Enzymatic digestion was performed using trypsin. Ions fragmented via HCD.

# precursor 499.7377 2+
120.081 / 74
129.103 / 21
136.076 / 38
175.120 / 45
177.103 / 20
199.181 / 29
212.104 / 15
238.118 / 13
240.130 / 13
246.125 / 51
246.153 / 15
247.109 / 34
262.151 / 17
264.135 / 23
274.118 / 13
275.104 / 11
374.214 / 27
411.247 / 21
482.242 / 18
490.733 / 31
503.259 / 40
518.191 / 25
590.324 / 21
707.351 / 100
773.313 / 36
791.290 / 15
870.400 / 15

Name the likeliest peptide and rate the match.
QYGFEQAR [very high]

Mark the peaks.
imm(F) = 120.081 | imm(Y) = 136.076 | y1 = 175.120 | y2 = 246.153 | a2 = 264.135 | b2-H2O = 274.118 | b2-NH3 = 275.104 | y3 = 374.214 | p-H2O^2 = 490.733 | y4 = 503.259 | y6 = 707.351 | y7 = 870.400

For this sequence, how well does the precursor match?
theoretical_mz=499.7381; error=-0.9 ppm.

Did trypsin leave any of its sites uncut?
Missed cleavages: none.